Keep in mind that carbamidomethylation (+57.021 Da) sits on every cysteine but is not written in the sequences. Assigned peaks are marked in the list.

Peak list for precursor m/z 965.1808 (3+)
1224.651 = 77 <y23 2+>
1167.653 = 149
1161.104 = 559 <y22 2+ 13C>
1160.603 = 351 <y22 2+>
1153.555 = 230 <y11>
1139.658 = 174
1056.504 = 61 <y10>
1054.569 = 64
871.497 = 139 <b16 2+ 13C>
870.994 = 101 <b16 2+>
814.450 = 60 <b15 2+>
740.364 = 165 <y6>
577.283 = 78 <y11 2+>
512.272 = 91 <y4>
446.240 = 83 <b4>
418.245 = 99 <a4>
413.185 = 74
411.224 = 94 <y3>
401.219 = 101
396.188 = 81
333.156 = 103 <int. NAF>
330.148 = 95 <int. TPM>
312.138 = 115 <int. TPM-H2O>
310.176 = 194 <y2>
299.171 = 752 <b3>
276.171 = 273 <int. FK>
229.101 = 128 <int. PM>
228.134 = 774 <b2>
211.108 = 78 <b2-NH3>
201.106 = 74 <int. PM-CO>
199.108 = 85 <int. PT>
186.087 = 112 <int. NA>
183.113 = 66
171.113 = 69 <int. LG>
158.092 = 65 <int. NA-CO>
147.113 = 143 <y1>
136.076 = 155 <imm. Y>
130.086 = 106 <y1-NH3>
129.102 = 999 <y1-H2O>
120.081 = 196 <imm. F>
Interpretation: INAFKPTADRPFVLGLPTGGTPMTTYK
Confidence: 90%
Formula: C133H209N33O37S
Monoisotopic mass: 2892.5208 Da
Precursor mass error: -0.1 ppm
Explained intensity: 90%
Species: Escherichia coli
Neutral mass: 2892.521 Da
Order not fixed by the main ion series: I1-N2, P6-G15, T18-T21, P22-M23

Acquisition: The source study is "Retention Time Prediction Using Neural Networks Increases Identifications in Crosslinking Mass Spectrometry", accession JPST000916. The sample comes from Escherichia coli. Conditions of this sample: strain: K-12 BW25113; material: cell lysate (soluble high molecular weight proteome); treatment: crosslinked with disuccinimidyl suberate; extract: SEC fractions pooled, SCX and hSAX fractionation; fraction: SCX 18, hSAX 10. Proteins were cut into peptides with trypsin. The mass spectrometer used for acquisition was Q Exactive.